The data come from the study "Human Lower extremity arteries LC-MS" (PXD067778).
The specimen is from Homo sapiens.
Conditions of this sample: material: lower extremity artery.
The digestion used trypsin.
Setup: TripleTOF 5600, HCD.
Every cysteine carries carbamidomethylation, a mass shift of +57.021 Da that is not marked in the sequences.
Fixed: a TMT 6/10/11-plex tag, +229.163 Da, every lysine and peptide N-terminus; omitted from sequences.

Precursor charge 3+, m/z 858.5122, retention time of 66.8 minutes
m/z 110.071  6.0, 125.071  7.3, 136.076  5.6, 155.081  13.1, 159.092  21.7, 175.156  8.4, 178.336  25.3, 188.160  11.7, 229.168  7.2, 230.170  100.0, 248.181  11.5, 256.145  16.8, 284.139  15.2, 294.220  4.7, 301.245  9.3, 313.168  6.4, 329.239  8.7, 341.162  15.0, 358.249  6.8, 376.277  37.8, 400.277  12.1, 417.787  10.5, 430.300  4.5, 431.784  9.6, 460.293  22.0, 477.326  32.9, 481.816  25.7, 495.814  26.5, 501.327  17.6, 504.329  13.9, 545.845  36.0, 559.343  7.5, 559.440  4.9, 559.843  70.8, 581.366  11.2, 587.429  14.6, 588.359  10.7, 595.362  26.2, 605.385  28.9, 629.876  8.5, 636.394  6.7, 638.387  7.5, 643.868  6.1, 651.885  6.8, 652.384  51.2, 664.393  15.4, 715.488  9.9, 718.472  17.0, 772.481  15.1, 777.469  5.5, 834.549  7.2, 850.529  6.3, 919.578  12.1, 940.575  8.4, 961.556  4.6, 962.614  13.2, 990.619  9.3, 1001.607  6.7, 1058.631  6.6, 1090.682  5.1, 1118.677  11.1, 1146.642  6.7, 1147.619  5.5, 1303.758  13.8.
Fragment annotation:
y1 +K 376.277
y2 +T 477.326
y3 +Q 605.385
y4 +I 718.472
y6 +PW 1001.607
y7 +G 1058.631
b1 +K 587.429
b1^2+ 294.220
b2 +Q 715.488
b2^2+ 358.249
b3^2+ +F 431.784
b4 +G 919.578
b4^2+ 460.293
b5 +A 990.619
b5^2+ 495.814
b6 +Q 1118.677
b6^2+ 559.843
b7^2+ +A 595.362
b8 +N 1303.758
b8^2+ 652.384
y3-NH3 588.359
b8-NH3^2+ 643.868
a1 559.440
a6 1090.682
int(GP) 155.081
int(PW-CO) 256.145
int(PW) 284.139
int(GPW) 341.162
immonium W 159.092
whole tag 230.170
ID: KQFGAQANVIGPWIQTK - firm, 99%
PTMs: only the fixed ones; Error: +1.9 ppm; Cleavages seen: 14 of 16; Species: Homo sapiens; Order taken from the database: V9-I10, P12-W13